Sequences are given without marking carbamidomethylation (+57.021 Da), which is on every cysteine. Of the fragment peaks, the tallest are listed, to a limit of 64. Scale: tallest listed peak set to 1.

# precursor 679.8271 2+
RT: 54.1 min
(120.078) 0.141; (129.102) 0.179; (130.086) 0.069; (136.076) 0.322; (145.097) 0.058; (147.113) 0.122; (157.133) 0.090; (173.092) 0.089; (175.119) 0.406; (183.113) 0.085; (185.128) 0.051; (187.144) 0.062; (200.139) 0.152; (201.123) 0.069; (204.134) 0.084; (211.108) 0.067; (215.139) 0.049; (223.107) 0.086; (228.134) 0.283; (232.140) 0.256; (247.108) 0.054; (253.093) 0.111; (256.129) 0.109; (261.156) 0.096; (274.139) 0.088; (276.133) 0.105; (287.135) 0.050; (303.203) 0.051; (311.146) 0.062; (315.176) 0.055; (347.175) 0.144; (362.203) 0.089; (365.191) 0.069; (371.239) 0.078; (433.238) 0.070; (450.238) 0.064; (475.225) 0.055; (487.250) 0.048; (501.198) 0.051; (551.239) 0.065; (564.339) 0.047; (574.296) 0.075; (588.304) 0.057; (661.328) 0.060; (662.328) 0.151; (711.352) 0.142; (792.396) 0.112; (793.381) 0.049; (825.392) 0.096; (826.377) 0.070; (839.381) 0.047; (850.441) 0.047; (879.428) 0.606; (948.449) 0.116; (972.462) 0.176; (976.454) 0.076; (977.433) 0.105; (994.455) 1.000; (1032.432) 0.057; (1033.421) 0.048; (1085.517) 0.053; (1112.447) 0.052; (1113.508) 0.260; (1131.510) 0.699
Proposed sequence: NLHN(+0.98)SGFLANDR
How sure: 99%
Modifications: deamidation on N4 | Formula: C57H87N19O20 | Calculated mass: 1357.6375 Da | Precursor error: +1.6 ppm | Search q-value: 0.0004 | Order not fixed by the main ion series: N1-L2, G6-F7, A9-D11
Ion assignments:
internal-LA-CO: 157.133
y1: 175.119
internal-LA: 185.128
a2: 200.139
b2-NH3: 211.108
b2: 228.134
internal-HN(+0.98): 253.093
b3: 365.191
y4: 475.225
y5: 588.304
y7: 792.396
y8: 879.428
y9-H2O: 976.454
y9-NH3: 977.433
y9: 994.455
y10-H2O: 1113.508
y10: 1131.510

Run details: Conditions of this sample: organism: Cuerna striata; material: spermatostyles (pooled from several males); extract: SDS-PAGE gel slice, in-gel tryptic digest; fraction: gel slice 3. Digestion of the proteins employed trypsin. The spectra were recorded on Orbitrap Fusion Lumos.